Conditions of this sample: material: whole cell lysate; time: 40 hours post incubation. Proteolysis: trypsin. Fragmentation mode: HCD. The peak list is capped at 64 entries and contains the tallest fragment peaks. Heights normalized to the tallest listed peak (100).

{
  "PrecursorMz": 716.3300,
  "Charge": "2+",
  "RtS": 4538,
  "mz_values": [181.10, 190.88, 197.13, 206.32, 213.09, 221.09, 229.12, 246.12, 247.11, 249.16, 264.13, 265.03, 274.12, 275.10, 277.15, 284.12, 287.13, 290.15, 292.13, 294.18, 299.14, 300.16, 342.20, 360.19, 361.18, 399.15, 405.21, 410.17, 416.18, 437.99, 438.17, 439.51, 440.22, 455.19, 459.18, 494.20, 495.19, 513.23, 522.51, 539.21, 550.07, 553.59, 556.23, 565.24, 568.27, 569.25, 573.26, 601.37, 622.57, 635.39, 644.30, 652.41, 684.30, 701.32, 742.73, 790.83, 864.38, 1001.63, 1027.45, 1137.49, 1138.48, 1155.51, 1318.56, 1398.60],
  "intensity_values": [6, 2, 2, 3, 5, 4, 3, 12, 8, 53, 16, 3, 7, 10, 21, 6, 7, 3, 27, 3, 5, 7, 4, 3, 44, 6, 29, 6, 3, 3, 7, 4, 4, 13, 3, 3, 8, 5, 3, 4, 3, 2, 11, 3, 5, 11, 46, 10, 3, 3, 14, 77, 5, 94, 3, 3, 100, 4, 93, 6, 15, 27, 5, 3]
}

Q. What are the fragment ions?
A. 864.38 is y(8), 701.32 is y(7), 1027.45 is y(9), 249.16 is a(2), 573.26 is y(5), 361.18 is y(3), 405.21 is b(3), 1155.51 is y(10), 292.13 is internal YQ, 277.15 is b(2), 264.13 is internal YQ-CO, 1138.48 is y(10)-NH3, 644.30 is y(6), 455.19 is internal YQY, 556.23 is y(5)-NH3, 569.25 is y(10)-H2O²⁺, 1137.49 is y(10)-H2O, 399.15 is internal PDAD, 284.12 is internal APD, 684.30 is y(7)-NH3, 1318.56 is y(11), 213.09 is internal PD, 568.27 is b(4), 221.09 is internal YG, 459.18 is y(4)-NH3, 290.15 is y(2)

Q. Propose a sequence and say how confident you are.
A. LYQYYGAPDADR [almost certain]